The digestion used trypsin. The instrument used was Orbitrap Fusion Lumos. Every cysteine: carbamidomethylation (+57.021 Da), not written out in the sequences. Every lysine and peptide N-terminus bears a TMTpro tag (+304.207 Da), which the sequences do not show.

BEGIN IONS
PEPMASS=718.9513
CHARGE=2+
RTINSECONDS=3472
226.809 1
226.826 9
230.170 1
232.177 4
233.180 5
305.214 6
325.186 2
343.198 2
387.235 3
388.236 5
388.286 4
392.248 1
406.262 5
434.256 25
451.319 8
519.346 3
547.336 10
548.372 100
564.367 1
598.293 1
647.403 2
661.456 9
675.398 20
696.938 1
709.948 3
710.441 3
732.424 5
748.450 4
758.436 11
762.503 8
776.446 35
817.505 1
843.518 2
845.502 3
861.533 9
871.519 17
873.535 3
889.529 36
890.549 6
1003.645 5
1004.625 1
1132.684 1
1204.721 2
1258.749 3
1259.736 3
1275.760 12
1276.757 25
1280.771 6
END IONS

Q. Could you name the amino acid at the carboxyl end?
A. K, lysine.

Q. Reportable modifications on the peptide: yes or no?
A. Negative.

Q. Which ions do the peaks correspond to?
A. [(451.319, "y1"), (548.372, "y2"), (661.456, "y3"), (762.503, "y4"), (1003.645, "y6"), (434.256, "b1"), (547.336, "b2"), (675.398, "b3"), (776.446, "b4"), (889.529, "b5"), (873.535, "y5-NH3"), (758.436, "b4-H2O"), (871.519, "b5-H2O"), (406.262, "a1"), (519.346, "a2"), (647.403, "a3"), (748.450, "a4"), (861.533, "a5"), (709.948, "p-H2O^2"), (710.441, "p-NH3^2"), (325.186, "internal-LQT-H2O"), (343.198, "internal-LQT"), (305.214, "whole tag")]

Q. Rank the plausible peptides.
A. ELQTIPK, 99%

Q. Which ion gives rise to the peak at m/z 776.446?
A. What appears at m/z 776.446 is b4, namely the first 4 residues (ELQT), charge 1+.

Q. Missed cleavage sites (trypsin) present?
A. None were missed.

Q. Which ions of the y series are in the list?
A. y1, y2, y3, y4 and y6.

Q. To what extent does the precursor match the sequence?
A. The mass error is -1.1 ppm, as the calculated m/z is 718.9521.